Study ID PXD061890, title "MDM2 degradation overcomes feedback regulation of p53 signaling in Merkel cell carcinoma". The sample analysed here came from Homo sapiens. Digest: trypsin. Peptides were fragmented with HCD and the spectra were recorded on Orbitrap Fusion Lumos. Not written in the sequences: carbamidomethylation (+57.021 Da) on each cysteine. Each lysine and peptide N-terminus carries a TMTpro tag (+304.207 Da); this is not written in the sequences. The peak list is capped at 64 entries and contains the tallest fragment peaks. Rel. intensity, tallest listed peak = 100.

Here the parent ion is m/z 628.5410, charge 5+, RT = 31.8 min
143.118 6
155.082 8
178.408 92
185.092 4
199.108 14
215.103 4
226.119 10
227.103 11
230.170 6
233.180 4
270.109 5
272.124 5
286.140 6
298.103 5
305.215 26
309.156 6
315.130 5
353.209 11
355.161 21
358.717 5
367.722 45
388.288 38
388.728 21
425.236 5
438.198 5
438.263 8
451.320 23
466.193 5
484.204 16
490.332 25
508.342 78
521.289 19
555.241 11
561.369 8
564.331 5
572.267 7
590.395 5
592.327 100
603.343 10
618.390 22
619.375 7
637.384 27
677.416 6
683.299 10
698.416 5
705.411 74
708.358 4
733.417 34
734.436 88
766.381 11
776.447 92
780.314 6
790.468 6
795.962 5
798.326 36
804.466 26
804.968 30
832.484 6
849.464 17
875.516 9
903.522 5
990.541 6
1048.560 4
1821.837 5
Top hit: SEALAVDGAGKPGAEEAQDPEGK
Conf.: 0.99
PTMs: only the fixed ones
Theoretical neutral mass: 3137.6662 Da
Precursor error: +0.8 ppm
Bond coverage: 13 of 22
Source protein: Chromogranin-A (CHGA, P10645)
Location: 272-294
Assignments: 155.08: internal PG | 199.11: internal PE-CO | 215.10: internal VD | 226.12: internal PGA | 227.10: internal PE | 272.12: internal VDG | 286.14: internal AVD | 305.22: tag ion | 315.13: internal AQD | 355.16: internal PGAE | 358.72: y4-H2O^2 | 367.72: y4^2 | 425.24: y5^2 | 451.32: y1 | 484.20: internal PGAEE | 490.33: y2-H2O | 508.34: y2 | 521.29: b2 | 555.24: internal PGAEEA | 561.37: internal AGK | 564.33: a3 | 592.33: b3 | 618.39: internal GAGK | 619.38: y3-H2O | 637.38: y3 | 677.42: a4 | 705.41: b4 | 734.44: y4 | 766.38: y12^2 | 776.45: b5 | 804.47: b11^2 | 804.97: b11^2+i | 849.46: y5 | 875.52: b6 | 990.54: b7 | 1048.56: y7